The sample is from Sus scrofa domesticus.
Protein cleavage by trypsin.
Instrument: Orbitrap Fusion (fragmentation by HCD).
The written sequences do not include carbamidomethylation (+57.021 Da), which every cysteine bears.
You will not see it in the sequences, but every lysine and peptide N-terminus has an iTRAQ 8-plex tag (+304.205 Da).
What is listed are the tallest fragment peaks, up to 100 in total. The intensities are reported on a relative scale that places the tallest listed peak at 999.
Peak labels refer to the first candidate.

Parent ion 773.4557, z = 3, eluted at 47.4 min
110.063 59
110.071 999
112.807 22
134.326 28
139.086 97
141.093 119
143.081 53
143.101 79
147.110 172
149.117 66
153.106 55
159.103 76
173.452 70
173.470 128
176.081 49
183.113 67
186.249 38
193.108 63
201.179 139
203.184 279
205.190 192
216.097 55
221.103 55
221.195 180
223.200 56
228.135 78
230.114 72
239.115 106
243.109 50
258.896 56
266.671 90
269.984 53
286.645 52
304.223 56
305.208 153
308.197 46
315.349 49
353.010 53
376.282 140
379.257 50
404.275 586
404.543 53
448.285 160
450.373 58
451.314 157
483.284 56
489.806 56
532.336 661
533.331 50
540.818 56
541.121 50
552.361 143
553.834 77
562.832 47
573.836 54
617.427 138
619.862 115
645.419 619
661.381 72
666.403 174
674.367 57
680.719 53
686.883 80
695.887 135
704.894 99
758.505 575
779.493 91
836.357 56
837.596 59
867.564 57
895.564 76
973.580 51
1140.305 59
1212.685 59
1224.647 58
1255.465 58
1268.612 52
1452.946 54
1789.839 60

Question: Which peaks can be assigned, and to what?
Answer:
* 451.314 = y1
* 552.361 = y2
* 666.403 = y3
* 779.493 = y4
* 540.818 = y7²⁺
* 404.275 = b1
* 532.336 = b2
* 645.419 = b3
* 758.505 = b4
* 895.564 = b5
* 448.285 = b5²⁺
* 562.832 = b7²⁺
* 619.862 = b8²⁺
* 489.806 = b6-H2O²⁺
* 553.834 = b7-H2O²⁺
* 661.381 = b9-H2O²⁺
* 704.894 = b10-H2O²⁺
* 376.282 = a1
* 617.427 = a3
* 867.564 = a5
* 216.097 = int. NT
* 221.103 = int. HT-H2O
* 228.135 = int. IN
* 230.114 = int. TQ
* 239.115 = int. HT
* 243.109 = int. QN
* 110.071 = imm H
* 305.208 = cleaved tag

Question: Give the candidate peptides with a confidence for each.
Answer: VQLLHTQNTSLINTK
Confidence in the match: 99%

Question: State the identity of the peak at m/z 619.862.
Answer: At m/z 619.862: b8²⁺, corresponding to the first 8 residues (VQLLHTQN), charge 2+.

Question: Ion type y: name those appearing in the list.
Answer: y1, y2, y3, y4 and y7.

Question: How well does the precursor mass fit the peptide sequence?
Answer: Calculated m/z: 773.4599; error: -5.4 ppm.